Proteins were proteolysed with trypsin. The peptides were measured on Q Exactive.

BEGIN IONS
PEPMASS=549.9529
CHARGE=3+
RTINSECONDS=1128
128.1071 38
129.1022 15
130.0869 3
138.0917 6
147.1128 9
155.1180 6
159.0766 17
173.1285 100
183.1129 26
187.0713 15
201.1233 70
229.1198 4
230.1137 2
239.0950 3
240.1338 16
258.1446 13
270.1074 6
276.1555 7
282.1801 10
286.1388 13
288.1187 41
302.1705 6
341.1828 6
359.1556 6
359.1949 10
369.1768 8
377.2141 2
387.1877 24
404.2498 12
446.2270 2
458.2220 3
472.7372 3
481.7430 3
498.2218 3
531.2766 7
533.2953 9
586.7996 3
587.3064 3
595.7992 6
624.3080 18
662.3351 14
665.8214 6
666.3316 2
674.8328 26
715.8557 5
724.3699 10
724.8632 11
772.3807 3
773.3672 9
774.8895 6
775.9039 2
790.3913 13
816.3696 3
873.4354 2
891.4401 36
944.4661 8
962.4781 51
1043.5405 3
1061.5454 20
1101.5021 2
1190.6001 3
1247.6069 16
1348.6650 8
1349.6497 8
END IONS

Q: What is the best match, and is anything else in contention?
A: VTVTGEVATQEEKEK (very strong)

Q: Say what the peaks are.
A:
  147.1128 y1
  276.1555 y2
  404.2498 y3
  533.2953 y4
  662.3351 y5
  790.3913 y6
  891.4401 y7
  446.2270 y7(2+)
  962.4781 y8
  481.7430 y8(2+)
  1061.5454 y9
  531.2766 y9(2+)
  1190.6001 y10
  595.7992 y10(2+)
  1247.6069 y11
  624.3080 y11(2+)
  1348.6650 y12
  674.8328 y12(2+)
  724.3699 y13(2+)
  774.8895 y14(2+)
  201.1233 b2
  587.3064 b6
  129.1022 y1-H2O
  130.0869 y1-NH3
  258.1446 y2-H2O
  772.3807 y6-H2O
  773.3672 y6-NH3
  387.1877 y6-NH3(2+)
  873.4354 y7-H2O
  944.4661 y8-H2O
  472.7372 y8-H2O(2+)
  1043.5405 y9-H2O
  586.7996 y10-H2O(2+)
  665.8214 y12-H2O(2+)
  715.8557 y13-NH3(2+)
  183.1129 b2-H2O
  282.1801 b3-H2O
  173.1285 a2
  159.0766 internal TG
  187.0713 internal GE
  229.1198 internal EV
  230.1137 internal TQ
  270.1074 internal TGE-H2O
  286.1388 internal GEV
  288.1187 internal TGE
  302.1705 internal TVT
  359.1556 internal TQE
  359.1949 internal TVTG